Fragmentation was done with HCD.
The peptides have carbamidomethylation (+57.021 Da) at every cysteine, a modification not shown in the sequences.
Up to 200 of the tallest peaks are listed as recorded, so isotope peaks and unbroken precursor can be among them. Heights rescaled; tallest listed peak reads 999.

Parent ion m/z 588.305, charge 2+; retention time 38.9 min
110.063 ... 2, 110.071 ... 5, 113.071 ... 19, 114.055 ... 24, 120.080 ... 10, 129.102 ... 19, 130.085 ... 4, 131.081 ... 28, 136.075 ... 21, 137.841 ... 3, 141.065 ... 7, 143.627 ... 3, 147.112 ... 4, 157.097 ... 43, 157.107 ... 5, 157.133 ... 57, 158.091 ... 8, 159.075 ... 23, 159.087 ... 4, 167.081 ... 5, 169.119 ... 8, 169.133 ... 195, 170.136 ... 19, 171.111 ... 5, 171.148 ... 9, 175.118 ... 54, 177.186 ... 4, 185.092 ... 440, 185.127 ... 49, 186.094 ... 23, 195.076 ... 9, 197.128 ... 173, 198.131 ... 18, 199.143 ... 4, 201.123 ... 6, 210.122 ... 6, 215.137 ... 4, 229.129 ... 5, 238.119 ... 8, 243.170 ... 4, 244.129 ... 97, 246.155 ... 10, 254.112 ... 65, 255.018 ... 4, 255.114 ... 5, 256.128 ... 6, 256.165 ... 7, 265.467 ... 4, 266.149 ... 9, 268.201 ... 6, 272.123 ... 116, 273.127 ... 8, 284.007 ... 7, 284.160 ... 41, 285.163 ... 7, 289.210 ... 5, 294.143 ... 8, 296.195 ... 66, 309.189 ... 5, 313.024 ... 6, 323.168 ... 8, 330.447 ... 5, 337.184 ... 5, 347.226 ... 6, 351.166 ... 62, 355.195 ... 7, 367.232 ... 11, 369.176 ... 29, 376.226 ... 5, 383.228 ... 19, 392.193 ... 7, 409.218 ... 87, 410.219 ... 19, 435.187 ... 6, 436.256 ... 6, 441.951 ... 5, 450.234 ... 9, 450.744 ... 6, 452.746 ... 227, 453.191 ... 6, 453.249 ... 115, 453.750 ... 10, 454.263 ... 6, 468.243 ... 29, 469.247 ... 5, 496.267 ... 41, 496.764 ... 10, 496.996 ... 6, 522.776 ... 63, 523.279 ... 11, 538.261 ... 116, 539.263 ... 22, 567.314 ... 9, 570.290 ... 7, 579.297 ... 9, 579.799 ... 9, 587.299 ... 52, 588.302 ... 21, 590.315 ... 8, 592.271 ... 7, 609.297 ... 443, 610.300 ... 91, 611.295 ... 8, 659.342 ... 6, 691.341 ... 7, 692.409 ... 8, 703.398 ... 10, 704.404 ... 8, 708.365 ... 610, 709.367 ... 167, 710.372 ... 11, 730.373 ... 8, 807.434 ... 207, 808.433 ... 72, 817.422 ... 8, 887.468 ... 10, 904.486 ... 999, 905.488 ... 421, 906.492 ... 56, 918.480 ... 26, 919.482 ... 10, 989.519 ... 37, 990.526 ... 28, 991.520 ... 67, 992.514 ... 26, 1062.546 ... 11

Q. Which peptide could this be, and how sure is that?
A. (ac)-AASPVVAEYAR
Estimated probability: 99%

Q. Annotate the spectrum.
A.
904.486	y8
708.365	y6
609.297	y5
185.092	b2
905.488	y8 iso1
452.746	y8++
807.434	y7
169.133	PV-CO internal
197.128	PV internal
709.367	y6 iso1
272.123	b3
538.261	y4
453.249	y8++ iso1
244.129	a3
610.300	y5 iso1
409.218	y3
808.433	y7 iso1
991.520	y9
296.195	PVV internal
254.112	b3-H2O
522.776	y10-H2O++
351.166	b4-H2O
906.492	y8 iso2
175.118	y1
157.097	a2
284.160	SPV internal
496.267	y9++
468.243	b5
369.176	b4
131.081	AS-CO internal
114.055	b1
159.075	AS internal
186.094	b2 iso1
539.263	y4 iso1
136.075	Y immonium
588.302	precursor++
383.228	SPVV internal
170.136	PV-CO internal iso1
410.219	y3 iso1
198.131	PV internal iso1
367.232	PVVA internal
523.279	y10-H2O++ iso1
710.372	y6 iso2
1062.546	y10
453.750	y8++ iso2
246.155	y2
496.764	y9++ iso1
450.234	b5-H2O
579.297	precursor-H2O++
171.148	VV-CO internal
579.799	precursor-H2O++ iso1
567.314	b6
266.149	SPV-H2O internal
273.127	b3 iso1
238.119	ASP-H2O internal
158.091	y1-NH3
592.271	y5-NH3
355.195	ASPV internal
392.193	y3-NH3
141.065	AS-H2O internal
691.341	y6-NH3
285.163	SPV internal iso1
256.128	ASP internal
435.187	AEYA internal
659.342	PVVAEY internal
469.247	b5 iso1
229.129	y2-NH3
255.114	b3-H2O iso1
171.111	VA internal
167.081	b2-H2O
157.107	y1-H2O
199.143	VV internal

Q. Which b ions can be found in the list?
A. b1, b2, b3, b4, b5 and b6.

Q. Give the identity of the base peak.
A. That's y8 at m/z 904.486, in other words the last 8 residues (PVVAEYAR), charge 1+.

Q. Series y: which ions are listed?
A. y1, y2, y3, y4, y5, y6, y7, y8, y9 and y10.